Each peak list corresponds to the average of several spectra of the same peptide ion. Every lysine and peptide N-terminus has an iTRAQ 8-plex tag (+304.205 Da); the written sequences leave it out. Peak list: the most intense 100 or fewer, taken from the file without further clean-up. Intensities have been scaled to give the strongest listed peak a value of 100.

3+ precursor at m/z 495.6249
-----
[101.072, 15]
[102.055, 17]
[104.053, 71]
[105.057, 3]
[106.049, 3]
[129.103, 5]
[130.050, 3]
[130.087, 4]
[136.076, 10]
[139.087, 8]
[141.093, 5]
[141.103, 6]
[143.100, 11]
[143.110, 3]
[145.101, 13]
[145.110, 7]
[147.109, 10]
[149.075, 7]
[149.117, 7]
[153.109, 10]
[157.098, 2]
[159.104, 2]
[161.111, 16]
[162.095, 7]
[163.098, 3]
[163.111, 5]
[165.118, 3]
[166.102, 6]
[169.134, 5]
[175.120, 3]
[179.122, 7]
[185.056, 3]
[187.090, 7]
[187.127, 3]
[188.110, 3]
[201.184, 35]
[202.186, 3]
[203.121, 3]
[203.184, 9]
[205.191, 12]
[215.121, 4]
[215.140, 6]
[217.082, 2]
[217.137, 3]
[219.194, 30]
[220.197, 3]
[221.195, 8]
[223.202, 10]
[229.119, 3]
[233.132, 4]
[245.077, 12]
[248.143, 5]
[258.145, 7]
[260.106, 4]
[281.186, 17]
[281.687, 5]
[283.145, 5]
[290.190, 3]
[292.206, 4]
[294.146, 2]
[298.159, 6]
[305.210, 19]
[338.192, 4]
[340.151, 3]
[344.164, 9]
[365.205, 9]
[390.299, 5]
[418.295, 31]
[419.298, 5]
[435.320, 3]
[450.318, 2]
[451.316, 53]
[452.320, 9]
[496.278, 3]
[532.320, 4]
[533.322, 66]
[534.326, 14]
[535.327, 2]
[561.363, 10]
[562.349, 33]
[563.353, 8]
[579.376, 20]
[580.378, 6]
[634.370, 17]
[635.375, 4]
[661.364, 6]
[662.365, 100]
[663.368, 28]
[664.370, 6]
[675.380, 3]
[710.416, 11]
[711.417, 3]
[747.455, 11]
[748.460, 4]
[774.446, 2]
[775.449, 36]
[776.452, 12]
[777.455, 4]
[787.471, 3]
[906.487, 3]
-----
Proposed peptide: IDELMQK
Estimated probability: 99%
PTMs: only the fixed ones | Elemental formula: C51[13C]14H113N15[15N]2O19S | Order not fixed by the main ion series: none
Matched peaks: b(3) 662.365, Imm-M 104.053, b(2) 533.322, y(1) 451.316, b(4) 775.449, y(2)-NH3 562.349, b(1) 418.295, b(3) iso1 663.368, y(2) 579.376, whole tag 305.210, Imm-E 102.055, a(3) 634.370, Imm-Q 101.072, b(2) iso1 534.326, b(4) iso1 776.452, int DE 245.077, y(3) 710.416, a(4) 747.455, y(2)-H2O 561.363, y(1) iso1 452.320, y(2)-NH3 iso1 563.353, b(3) iso2 664.370, y(2) iso1 580.378, a(1) 390.299, b(1) iso1 419.298, a(3) iso1 635.375, int MQ 260.106, a(4) iso1 748.460, b(4) iso2 777.455, b(5) 906.487, y(3) iso1 711.417, Imm-M iso1 105.057, y(2)^2 290.190, int DE-CO 217.082, b(2) iso2 535.327

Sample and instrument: Species: Escherichia coli. Ion dissociation was performed by HCD.